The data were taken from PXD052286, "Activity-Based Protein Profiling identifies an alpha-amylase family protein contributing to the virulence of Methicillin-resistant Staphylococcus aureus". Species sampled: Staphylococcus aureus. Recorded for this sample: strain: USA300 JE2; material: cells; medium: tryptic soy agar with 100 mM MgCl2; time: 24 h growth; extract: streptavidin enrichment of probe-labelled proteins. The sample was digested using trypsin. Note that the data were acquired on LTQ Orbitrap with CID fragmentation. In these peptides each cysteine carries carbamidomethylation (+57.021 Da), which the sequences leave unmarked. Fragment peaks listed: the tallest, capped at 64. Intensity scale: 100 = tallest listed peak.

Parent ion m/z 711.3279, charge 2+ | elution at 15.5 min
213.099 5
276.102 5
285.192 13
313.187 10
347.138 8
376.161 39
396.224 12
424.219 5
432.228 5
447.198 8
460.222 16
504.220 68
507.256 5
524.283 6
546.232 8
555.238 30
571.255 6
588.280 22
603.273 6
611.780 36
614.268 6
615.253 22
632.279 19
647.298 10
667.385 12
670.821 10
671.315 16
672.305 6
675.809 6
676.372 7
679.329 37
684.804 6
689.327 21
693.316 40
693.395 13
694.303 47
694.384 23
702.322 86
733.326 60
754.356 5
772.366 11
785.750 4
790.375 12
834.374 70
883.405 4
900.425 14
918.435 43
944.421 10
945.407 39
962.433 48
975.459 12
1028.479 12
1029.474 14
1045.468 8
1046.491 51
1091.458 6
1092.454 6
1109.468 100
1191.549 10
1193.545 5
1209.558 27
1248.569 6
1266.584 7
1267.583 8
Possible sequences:
1. AGAIM(ox)QTTQGAYGH	0.99
Formula: C59H92N18O21S
Matched intensity: 84%
Cleavages seen: 13 of 13
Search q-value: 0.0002
From protein: Staphylococcal secretory antigen ssaA2 (ssaA2, Q99RX4)
Position in protein: 210-223
Neutral mass: 1420.641 Da
Peptide ends: one end was not made by the enzyme
Residues the ladder does not order: none
Peak labels:
213.099 5 y2
276.102 5 internal M(ox)Q
285.192 13 a4
313.187 10 b4
347.138 8 none
376.161 39 y3
396.224 12 b5-64
424.219 5 none
432.228 5 a5
447.198 8 y4
460.222 16 b5
504.220 68 y5
507.256 5 none
524.283 6 b6-64
546.232 8 y10-18^2
555.238 30 y10^2
571.255 6 b6-17
588.280 22 b6
603.273 6 none
611.780 36 y11^2
614.268 6 none
615.253 22 y6-17
632.279 19 y6
647.298 10 y12^2
667.385 12 none
670.821 10 none
671.315 16 b7-18
672.305 6 b7-17
675.809 6 y13^2
676.372 7 none
679.329 37 prec-64^2
684.804 6 none
689.327 21 b7
693.316 40 none
693.395 13 none
694.303 47 none
694.384 23 none
702.322 86 prec-18^2
733.326 60 y7
754.356 5 none
772.366 11 b8-18
785.750 4 none
790.375 12 b8
834.374 70 y8
883.405 4 none
900.425 14 b9-18
918.435 43 b9
944.421 10 y9-18
945.407 39 y9-17
962.433 48 y9
975.459 12 b10
1028.479 12 b11-18
1029.474 14 b11-17
1045.468 8 y10-64
1046.491 51 b11
1091.458 6 y10-18
1092.454 6 y10-18 iso1
1109.468 100 y10
1191.549 10 b12-18
1193.545 5 none
1209.558 27 b12
1248.569 6 b13-18
1266.584 7 b13
1267.583 8 b13 iso1